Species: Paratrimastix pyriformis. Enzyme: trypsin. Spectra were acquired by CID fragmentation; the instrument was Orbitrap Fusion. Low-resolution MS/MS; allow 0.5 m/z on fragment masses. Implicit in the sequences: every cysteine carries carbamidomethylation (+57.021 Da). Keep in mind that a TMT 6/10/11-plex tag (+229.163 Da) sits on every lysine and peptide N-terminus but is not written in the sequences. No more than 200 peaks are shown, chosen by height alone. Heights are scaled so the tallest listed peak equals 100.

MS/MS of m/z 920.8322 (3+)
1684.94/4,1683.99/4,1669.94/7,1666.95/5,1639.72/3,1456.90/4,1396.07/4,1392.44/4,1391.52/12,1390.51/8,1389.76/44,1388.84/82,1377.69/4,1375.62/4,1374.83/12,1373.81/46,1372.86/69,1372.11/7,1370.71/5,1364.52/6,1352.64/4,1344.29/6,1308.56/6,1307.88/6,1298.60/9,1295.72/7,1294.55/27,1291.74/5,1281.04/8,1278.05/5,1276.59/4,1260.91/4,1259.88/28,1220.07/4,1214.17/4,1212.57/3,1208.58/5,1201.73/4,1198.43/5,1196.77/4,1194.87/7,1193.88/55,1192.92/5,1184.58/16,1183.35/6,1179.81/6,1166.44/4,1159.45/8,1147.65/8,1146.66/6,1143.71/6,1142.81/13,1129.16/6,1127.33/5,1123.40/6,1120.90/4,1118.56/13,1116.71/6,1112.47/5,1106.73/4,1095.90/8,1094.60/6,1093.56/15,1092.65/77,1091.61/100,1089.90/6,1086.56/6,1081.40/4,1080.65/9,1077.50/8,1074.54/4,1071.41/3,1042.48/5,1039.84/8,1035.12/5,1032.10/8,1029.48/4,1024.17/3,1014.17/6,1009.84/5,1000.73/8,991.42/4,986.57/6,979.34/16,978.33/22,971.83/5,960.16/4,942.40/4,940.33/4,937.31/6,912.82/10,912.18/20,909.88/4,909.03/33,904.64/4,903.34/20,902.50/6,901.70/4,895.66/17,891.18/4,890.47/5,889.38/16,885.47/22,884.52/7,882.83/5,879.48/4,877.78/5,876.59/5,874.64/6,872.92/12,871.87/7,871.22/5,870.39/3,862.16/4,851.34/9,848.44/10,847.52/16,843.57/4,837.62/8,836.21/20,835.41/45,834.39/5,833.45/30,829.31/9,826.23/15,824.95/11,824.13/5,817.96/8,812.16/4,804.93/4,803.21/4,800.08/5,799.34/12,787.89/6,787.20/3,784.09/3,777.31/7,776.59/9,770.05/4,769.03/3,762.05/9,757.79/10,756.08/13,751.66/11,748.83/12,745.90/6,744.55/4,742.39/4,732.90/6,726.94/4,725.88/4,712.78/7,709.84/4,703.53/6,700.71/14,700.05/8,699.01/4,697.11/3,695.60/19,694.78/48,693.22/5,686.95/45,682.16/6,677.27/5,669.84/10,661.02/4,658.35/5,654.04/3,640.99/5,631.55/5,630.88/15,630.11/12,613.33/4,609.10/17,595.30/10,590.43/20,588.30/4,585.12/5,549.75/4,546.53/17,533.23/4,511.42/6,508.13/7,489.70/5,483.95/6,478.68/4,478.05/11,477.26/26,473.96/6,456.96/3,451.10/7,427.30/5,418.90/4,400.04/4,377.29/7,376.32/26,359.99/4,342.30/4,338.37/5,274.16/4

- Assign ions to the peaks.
  y1 +K (376.32); y2 +T (477.26); y3 +L (590.43); y5 +DA (776.59); y6 +G (833.45); y10 (1291.74); y11 +P (1388.84); y11^2 (694.78); y12^2 +I (751.66); y14 +PA (1669.94); y14^2 (835.41); b5 (847.52); b7 +ML (1091.61); b7^2 (546.53); b9 +PA (1259.88); b10 +I (1372.86); b10^2 (686.95); b19^2 (1142.81); y1 13C (377.29); y6 13C (834.39); b5 13C (848.44); b7 13C (1092.65); b9 13C (1260.91); b10 13C (1373.81); y11 13C (1389.76)

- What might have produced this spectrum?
  LFEEVMLPAIPDEDVGDALTK
Certainty: 99%

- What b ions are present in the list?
  b5, b7, b9, b10 and b19.

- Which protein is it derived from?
  F-box domain-containing protein (PAPYR_9039, A0ABQ8UGH2), residues 83 to 103.